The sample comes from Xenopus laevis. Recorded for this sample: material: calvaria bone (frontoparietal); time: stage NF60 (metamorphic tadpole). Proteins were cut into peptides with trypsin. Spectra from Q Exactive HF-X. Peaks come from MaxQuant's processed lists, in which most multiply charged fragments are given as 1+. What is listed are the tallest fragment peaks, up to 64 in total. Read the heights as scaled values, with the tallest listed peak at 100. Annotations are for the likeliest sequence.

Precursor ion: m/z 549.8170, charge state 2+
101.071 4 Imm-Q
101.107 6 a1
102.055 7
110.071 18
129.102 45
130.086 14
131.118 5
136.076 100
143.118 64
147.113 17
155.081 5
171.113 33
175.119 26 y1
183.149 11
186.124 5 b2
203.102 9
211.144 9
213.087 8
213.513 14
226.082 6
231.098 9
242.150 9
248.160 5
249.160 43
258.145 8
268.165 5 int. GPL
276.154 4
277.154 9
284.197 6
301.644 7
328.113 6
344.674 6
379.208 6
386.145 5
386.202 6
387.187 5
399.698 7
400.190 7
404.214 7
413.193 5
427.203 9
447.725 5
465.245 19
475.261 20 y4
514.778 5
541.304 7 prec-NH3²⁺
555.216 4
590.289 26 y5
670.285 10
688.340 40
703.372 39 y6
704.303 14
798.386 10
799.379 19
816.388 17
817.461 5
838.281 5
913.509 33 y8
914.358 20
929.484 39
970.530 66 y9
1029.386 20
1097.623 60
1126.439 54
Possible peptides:
* KGPLIDTQAR 99%
Modifications: none; Molecular formula: C47H83N15O15; Calculated mass: 1097.6193 Da; Mass error: +0.1 ppm; Bonds covered: 6 of 9; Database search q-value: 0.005; Stretches of unproven order: P3-L4, T7-A9